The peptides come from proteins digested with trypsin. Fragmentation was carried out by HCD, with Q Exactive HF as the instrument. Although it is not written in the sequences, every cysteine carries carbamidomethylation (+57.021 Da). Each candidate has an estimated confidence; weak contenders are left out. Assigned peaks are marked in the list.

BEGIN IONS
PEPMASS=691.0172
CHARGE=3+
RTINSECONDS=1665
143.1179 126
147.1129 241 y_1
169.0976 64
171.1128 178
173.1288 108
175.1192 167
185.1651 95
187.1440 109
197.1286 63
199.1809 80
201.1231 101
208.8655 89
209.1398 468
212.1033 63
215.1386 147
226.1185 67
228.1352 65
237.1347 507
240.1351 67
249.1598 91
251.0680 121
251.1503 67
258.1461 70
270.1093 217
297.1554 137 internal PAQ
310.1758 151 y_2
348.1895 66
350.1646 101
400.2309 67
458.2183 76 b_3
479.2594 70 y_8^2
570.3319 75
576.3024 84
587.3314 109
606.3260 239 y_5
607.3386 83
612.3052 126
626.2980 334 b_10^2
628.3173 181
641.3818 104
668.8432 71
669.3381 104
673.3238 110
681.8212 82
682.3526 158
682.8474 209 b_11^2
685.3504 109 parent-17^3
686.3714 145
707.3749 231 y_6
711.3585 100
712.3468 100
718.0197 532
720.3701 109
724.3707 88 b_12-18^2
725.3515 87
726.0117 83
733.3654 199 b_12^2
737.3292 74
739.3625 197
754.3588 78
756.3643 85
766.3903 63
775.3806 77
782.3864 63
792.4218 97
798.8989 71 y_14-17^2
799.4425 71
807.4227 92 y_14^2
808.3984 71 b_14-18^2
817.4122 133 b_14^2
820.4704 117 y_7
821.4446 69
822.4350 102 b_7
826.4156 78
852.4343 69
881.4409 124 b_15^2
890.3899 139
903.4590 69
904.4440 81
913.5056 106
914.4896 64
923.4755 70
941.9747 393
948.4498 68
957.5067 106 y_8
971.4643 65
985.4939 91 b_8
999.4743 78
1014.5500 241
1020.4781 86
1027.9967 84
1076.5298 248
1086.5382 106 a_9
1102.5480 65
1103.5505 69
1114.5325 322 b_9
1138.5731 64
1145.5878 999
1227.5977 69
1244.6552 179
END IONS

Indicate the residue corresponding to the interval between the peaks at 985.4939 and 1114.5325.
Spacing 129.0386 -> glutamate (E), residue mass 129.0426.

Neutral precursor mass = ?
2070.030 Da, calculated as (m/z − 1.00728) × 3.

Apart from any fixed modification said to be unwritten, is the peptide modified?
Modifications to report: none.

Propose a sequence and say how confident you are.
1. WDRPPIGYEHLTPAQYK [99%]

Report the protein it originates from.
Splicing factor U2AF subunit (pdam_00004227, A0A3M6UG56, Pocillopora damicornis), residues 23 to 39; number of other genes with the same peptide: 1.

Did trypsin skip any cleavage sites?
No, none.